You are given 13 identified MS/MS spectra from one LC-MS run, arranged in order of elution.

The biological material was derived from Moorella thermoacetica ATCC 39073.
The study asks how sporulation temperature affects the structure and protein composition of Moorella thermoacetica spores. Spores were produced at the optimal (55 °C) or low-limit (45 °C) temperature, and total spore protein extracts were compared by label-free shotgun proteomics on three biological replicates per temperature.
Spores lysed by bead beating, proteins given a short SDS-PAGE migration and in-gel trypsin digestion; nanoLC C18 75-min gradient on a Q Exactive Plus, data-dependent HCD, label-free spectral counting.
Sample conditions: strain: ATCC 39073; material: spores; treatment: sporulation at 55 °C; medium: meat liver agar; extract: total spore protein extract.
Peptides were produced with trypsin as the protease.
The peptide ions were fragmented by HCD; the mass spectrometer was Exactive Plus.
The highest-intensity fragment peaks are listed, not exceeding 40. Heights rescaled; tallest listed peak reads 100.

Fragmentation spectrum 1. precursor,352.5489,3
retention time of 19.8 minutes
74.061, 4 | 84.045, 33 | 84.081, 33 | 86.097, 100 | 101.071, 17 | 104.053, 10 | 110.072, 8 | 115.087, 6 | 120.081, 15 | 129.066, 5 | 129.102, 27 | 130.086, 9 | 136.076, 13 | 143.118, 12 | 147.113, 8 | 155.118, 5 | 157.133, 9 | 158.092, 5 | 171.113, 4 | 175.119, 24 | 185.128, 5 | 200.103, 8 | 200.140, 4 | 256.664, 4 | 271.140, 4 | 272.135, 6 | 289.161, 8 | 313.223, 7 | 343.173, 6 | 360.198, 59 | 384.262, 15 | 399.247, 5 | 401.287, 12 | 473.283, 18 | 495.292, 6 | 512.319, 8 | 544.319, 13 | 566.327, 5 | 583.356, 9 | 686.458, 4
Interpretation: KAIAQAIANR (99%)
PTMs: none
Elemental formula: C45H82N16O13
Intensity explained: 73%
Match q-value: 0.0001
Ion assignments: [(84.045, "Q-NH3 immonium"), (84.081, "K-NH3 immonium"), (86.097, "L/I immonium"), (101.071, "Q immonium"), (157.133, "AI-CO internal"), (158.092, "y1-NH3"), (175.119, "y1"), (185.128, "AI internal"), (200.103, "AQ internal"), (200.140, "b2"), (256.664, "b5++"), (271.140, "AQA internal"), (272.135, "y2-NH3"), (289.161, "y2"), (313.223, "b3"), (343.173, "y3-NH3"), (360.198, "y3"), (384.262, "b4"), (473.283, "y4"), (495.292, "b5-NH3"), (512.319, "b5"), (544.319, "y5"), (566.327, "b6-NH3"), (583.356, "b6")]

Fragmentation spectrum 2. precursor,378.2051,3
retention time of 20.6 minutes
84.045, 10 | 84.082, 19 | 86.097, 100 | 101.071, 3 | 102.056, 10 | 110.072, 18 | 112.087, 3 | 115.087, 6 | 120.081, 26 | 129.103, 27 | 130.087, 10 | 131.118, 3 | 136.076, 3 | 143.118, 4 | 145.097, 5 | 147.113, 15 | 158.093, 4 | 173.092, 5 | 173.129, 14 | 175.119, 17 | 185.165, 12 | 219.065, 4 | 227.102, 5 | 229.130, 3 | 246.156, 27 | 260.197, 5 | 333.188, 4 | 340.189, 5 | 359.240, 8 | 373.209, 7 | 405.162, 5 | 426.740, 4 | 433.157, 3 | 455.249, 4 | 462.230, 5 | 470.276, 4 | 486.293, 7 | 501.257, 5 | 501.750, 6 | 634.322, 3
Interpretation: IQEKFNPEK (90%)
PTMs: none
Elemental formula: C51H81N13O16
Intensity explained: 57%
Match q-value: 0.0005
Ion assignments: [(84.045, "E-H2O immonium"), (84.082, "K-NH3 immonium"), (86.097, "L/I immonium"), (101.071, "Q immonium"), (102.056, "E immonium"), (120.081, "F immonium"), (129.103, "y1-H2O"), (130.087, "y1-NH3"), (147.113, "y1"), (227.102, "PE internal"), (373.209, "y3"), (501.257, "y8-H2O++"), (501.750, "y8-NH3++"), (634.322, "y5")]

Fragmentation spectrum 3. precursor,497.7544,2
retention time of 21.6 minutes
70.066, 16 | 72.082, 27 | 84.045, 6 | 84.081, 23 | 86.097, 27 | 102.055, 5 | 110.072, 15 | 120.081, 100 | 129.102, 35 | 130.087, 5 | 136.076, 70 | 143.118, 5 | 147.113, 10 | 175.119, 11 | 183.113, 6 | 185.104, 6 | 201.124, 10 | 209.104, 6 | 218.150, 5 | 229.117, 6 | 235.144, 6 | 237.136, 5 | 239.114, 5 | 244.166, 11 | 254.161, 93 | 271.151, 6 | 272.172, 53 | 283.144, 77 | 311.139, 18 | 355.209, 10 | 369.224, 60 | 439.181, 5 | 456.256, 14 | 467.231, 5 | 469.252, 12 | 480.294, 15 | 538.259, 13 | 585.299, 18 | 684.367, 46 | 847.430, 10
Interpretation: FYVETHAK (99%)
PTMs: none
Elemental formula: C47H67N11O13
Intensity explained: 59%
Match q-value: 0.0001
Ion assignments: [(72.082, "V immonium"), (84.045, "E-H2O immonium"), (84.081, "K-NH3 immonium"), (102.055, "E immonium"), (110.072, "H immonium"), (120.081, "F immonium"), (129.102, "y1-H2O"), (130.087, "y1-NH3"), (136.076, "Y immonium"), (147.113, "y1"), (201.124, "y2-NH3"), (209.104, "HA internal"), (218.150, "y2"), (229.117, "VE internal"), (239.114, "TH internal"), (283.144, "a2"), (311.139, "b2"), (355.209, "y3"), (456.256, "y4"), (585.299, "y5"), (684.367, "y6"), (847.430, "y7")]

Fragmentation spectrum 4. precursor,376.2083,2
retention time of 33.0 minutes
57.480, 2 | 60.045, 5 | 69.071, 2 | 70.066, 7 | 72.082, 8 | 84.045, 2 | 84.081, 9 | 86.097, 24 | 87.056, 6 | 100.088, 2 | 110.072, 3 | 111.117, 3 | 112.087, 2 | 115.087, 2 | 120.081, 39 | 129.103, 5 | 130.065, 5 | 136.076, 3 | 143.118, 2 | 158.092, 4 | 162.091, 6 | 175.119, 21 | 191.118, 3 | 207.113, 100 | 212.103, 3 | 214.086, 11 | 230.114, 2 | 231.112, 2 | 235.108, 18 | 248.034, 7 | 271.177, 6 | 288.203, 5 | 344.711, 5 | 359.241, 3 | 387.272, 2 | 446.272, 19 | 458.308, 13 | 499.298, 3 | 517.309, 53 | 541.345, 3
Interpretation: SFASALR (99%)
PTMs: none
Elemental formula: C33H54N10O10
Intensity explained: 73%
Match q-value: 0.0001
Ion assignments: [(60.045, "a1"), (86.097, "L/I immonium"), (112.087, "R-NH3 immonium"), (120.081, "F immonium"), (158.092, "y1-NH3"), (175.119, "y1"), (207.113, "a2"), (212.103, "ASA-H2O internal"), (230.114, "ASA internal"), (235.108, "b2"), (271.177, "y2-NH3"), (288.203, "y2"), (359.241, "y3"), (446.272, "y4"), (499.298, "y5-H2O"), (517.309, "y5")]

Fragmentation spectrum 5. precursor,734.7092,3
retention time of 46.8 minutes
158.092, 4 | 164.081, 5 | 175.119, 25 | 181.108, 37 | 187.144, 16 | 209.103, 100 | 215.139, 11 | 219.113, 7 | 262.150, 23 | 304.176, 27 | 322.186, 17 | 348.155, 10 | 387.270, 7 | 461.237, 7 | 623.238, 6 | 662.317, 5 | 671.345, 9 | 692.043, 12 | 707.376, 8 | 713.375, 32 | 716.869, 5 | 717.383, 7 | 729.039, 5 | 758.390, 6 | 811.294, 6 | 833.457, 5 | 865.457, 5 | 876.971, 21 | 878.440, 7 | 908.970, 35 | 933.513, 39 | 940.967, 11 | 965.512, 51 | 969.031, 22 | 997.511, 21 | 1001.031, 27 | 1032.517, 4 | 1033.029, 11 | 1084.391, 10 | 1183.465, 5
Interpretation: HAISTIM[Oxidation]PFRPVNLM[Oxidation]AESR (90%)
PTMs: oxidation on M7 and oxidation on M15
Elemental formula: C95H156N28O28S2
Intensity explained: 69%
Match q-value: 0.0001
From protein: RNA-binding protein Hfq (hfq, Q2RJF9)
Ion assignments: [(158.092, "y1-NH3"), (175.119, "y1"), (181.108, "a2"), (187.144, "TI-CO internal"), (209.103, "b2"), (215.139, "TI internal"), (262.150, "y2"), (304.176, "b3-H2O"), (322.186, "b3"), (713.375, "precursor-CH4SO+++"), (716.869, "y12++"), (729.039, "precursor-NH3+++"), (908.970, "y16-CH4SO++"), (940.967, "y16++"), (965.512, "y17-CH4SO++"), (997.511, "y17++"), (1001.031, "y18-CH4SO++"), (1032.517, "y9"), (1033.029, "y18++")]

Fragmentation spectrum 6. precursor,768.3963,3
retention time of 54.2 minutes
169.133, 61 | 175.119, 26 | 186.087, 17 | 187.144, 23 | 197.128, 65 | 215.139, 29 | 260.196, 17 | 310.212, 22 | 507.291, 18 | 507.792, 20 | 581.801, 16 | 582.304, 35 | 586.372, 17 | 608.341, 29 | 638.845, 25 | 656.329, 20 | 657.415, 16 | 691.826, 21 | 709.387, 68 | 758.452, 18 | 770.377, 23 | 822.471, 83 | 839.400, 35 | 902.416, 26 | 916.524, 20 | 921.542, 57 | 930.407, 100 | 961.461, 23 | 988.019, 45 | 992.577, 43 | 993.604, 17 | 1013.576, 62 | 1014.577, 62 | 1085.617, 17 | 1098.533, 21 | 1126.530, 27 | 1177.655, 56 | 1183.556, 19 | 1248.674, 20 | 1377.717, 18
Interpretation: IREEQGGC[Carbamidomethyl]PVGQAVITSGGFLK (99%)
PTMs: carbamidomethylation on C8
Elemental formula: C99H163N29O32S
Intensity explained: 60%
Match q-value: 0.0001
Ion assignments: [(169.133, "PV-CO internal"), (186.087, "QG internal"), (187.144, "IT-CO internal"), (197.128, "PV internal"), (215.139, "IT internal"), (260.196, "y2"), (608.341, "y6"), (656.329, "b5"), (691.826, "b13++"), (709.387, "y7"), (770.377, "b7"), (822.471, "y8"), (902.416, "a8"), (921.542, "y9"), (930.407, "b8"), (992.577, "y10"), (1098.533, "a10"), (1126.530, "b10"), (1177.655, "y12"), (1183.556, "b11")]

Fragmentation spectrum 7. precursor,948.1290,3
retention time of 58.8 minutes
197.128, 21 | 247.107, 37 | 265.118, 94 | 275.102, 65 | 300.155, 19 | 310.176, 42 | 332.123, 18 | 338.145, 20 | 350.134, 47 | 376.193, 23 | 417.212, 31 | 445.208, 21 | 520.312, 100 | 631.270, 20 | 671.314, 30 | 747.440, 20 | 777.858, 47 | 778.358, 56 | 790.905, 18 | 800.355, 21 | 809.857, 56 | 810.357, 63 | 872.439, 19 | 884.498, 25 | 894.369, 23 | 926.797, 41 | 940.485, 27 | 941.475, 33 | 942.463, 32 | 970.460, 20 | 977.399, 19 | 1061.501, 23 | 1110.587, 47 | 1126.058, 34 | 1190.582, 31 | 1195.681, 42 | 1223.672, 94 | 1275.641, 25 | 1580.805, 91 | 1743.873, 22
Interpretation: EYGLEGIEAHYPNEINEHNLPLYK (90%)
PTMs: none
Elemental formula: C129H188N32O41
Intensity explained: 50%
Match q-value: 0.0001
From protein: Xylose isomerase (Moth_2026, Q2RGW7)
Ion assignments: [(265.118, "a2"), (275.102, "b2-H2O"), (300.155, "GLE internal"), (310.176, "y2"), (332.123, "b3-H2O"), (338.145, "EAH internal"), (350.134, "b3"), (445.208, "b4-H2O"), (520.312, "y4"), (631.270, "b6-H2O"), (671.314, "b12-H2O++"), (747.440, "y6"), (790.905, "y13++"), (872.439, "y14++"), (884.498, "y7"), (1126.058, "y19++"), (1190.582, "y20++"), (1275.641, "y22++"), (1580.805, "y13"), (1743.873, "y14")]

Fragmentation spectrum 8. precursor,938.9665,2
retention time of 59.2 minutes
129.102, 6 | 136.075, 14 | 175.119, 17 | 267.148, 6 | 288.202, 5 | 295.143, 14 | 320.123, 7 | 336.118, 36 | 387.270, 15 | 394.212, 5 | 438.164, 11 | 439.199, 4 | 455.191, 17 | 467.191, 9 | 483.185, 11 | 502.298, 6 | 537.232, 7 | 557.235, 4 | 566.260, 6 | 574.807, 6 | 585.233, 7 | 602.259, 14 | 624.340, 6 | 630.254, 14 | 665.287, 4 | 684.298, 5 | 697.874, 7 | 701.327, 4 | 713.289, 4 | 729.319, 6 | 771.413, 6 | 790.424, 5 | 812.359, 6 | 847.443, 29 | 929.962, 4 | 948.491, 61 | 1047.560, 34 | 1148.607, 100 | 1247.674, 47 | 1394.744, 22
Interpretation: YGDFFVTVTGC[Carbamidomethyl]KDVIR (99%)
PTMs: carbamidomethylation on C11
Elemental formula: C85H129N21O25S
Intensity explained: 90%
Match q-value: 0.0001
Ion assignments: [(136.075, "Y immonium"), (175.119, "y1"), (267.148, "FF-CO internal"), (288.202, "y2"), (295.143, "FF internal"), (320.123, "GDF internal"), (336.118, "b3"), (387.270, "y3"), (394.212, "FFV internal"), (455.191, "a4"), (467.191, "GDFF internal"), (483.185, "b4"), (502.298, "y4"), (574.807, "y10++"), (602.259, "a5"), (624.340, "y11++"), (630.254, "b5"), (697.874, "y12++"), (701.327, "a6"), (729.319, "b6"), (771.413, "y13++"), (790.424, "y6"), (812.359, "b7-H2O"), (847.443, "y7"), (929.962, "precursor-H2O++"), (948.491, "y8"), (1047.560, "y9"), (1148.607, "y10"), (1247.674, "y11"), (1394.744, "y12")]

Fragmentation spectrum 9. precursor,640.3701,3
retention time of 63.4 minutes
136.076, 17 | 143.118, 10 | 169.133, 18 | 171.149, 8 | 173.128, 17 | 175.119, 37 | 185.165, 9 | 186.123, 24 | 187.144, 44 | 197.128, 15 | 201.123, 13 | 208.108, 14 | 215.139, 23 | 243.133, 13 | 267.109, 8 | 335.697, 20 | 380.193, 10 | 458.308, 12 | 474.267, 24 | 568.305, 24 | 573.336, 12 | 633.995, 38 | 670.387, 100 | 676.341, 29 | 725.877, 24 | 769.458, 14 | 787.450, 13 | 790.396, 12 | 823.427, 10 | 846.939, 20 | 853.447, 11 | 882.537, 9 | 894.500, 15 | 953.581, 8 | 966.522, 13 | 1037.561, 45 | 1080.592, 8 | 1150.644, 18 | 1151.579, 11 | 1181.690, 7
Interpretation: TIITATHDLAIVPVIADR (99%)
PTMs: none
Elemental formula: C86H147N23O26
Intensity explained: 52%
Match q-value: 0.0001
Ion assignments: [(175.119, "y1"), (187.144, "a2"), (197.128, "b2-H2O"), (215.139, "b2"), (335.697, "y6++"), (474.267, "y4"), (573.336, "y5"), (670.387, "y6"), (769.458, "y7"), (853.447, "b8"), (882.537, "y8"), (953.581, "y9"), (966.522, "b9"), (1037.561, "b10"), (1150.644, "b11"), (1181.690, "y11")]

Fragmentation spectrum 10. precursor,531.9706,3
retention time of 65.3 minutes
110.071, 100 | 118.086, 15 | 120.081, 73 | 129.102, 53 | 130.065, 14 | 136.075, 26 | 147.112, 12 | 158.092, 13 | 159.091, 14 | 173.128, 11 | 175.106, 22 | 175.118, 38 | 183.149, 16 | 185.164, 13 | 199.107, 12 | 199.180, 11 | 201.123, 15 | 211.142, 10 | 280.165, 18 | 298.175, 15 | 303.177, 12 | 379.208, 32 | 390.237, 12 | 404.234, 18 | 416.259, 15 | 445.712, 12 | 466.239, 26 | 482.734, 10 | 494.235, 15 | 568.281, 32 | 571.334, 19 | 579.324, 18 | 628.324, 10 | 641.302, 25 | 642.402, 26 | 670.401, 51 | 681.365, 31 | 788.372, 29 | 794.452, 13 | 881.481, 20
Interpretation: ARNPEILSPLSLQGV (90%)
PTMs: none
Elemental formula: C70H120N20O22
Intensity explained: 14%
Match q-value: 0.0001
From protein: Xylose isomerase (Moth_2026, Q2RGW7)
Ion assignments: [(118.086, "y1"), (175.106, "y2"), (568.281, "b5"), (681.365, "b6"), (794.452, "b7"), (881.481, "b8")]
Looks chimeric with: ARVPFVHFFDGFR (3+, m/z 532.28): y1 175.118, y3 379.208, y4 494.235, b5 571.334, y5 641.302, b6 670.401, y6 788.372

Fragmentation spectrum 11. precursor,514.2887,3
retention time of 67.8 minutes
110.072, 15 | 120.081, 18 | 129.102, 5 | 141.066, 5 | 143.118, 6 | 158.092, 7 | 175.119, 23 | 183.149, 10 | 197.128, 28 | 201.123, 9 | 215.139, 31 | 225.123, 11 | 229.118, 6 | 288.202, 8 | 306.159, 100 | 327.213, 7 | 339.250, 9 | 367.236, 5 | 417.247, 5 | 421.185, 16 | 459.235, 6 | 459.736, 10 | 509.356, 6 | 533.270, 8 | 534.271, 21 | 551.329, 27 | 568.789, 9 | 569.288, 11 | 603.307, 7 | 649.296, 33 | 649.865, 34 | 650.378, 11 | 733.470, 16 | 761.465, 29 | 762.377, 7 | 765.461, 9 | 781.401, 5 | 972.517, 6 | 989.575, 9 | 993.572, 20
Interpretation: ELGLRPLLDLDMR (99%)
PTMs: none
Elemental formula: C67H117N19O20S
Intensity explained: 62%
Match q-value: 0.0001
Ion assignments: [(158.092, "y1-NH3"), (175.119, "y1"), (201.123, "LD-CO internal"), (215.139, "a2"), (225.123, "b2-H2O"), (229.118, "LD internal"), (306.159, "y2"), (327.213, "GLR internal"), (421.185, "y3"), (534.271, "y4"), (551.329, "b5-H2O"), (649.296, "y5"), (649.865, "y11++"), (761.465, "b7-H2O"), (762.377, "y6"), (972.517, "y8"), (989.575, "b9-H2O")]

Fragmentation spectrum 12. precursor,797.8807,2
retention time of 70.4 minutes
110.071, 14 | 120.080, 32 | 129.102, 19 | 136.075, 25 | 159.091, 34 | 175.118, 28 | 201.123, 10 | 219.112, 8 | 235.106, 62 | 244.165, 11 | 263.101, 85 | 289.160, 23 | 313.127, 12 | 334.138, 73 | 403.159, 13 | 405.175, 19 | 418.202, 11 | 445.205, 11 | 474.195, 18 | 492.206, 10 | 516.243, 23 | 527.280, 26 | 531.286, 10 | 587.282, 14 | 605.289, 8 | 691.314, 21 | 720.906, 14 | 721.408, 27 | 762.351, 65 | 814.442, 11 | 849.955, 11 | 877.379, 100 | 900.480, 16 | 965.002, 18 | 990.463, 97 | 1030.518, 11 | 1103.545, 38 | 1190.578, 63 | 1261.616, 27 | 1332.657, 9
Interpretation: DFAASLIDAC[Carbamidomethyl]LENR (99%)
PTMs: carbamidomethylation on C10
Elemental formula: C67H107N19O24S
Intensity explained: 75%
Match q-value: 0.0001
From protein: Uncharacterized protein (Moth_1746, Q2RHP2)
Ion assignments: [(120.080, "F immonium"), (175.118, "y1"), (201.123, "SL internal"), (219.112, "FA internal"), (235.106, "a2"), (263.101, "b2"), (289.160, "y2"), (334.138, "b3"), (403.159, "C[Carbamidomethyl]LE internal"), (405.175, "b4"), (418.202, "y3"), (474.195, "b5-H2O"), (492.206, "b5"), (531.286, "y4"), (587.282, "b6-H2O"), (605.289, "b6"), (691.314, "y5"), (762.351, "y6"), (877.379, "y7"), (990.463, "y8"), (1103.545, "y9"), (1190.578, "y10"), (1261.616, "y11"), (1332.657, "y12")]

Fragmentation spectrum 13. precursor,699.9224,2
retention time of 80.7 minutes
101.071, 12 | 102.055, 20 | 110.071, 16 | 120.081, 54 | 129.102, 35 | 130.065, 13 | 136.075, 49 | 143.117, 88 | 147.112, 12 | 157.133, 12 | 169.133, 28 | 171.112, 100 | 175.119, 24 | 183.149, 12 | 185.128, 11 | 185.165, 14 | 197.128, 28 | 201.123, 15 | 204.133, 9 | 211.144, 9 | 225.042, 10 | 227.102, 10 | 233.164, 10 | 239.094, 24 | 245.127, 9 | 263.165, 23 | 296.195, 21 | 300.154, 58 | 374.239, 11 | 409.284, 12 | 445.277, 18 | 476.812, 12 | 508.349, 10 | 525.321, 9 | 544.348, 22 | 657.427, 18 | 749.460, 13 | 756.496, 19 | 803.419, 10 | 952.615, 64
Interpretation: GLEFPVVIVAGLGK (99%)
PTMs: none
Elemental formula: C67H111N15O17
Intensity explained: 68%
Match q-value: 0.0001
Ion assignments: [(102.055, "E immonium"), (120.081, "F immonium"), (129.102, "y1-H2O"), (143.117, "a2"), (147.112, "y1"), (169.133, "PV-CO internal"), (171.112, "b2"), (197.128, "PV internal"), (204.133, "y2"), (245.127, "FP internal"), (296.195, "PVV internal"), (300.154, "b3"), (374.239, "y4"), (445.277, "y5"), (476.812, "y10++"), (508.349, "PVVIV internal"), (544.348, "y6"), (657.427, "y7"), (756.496, "y8"), (952.615, "y10")]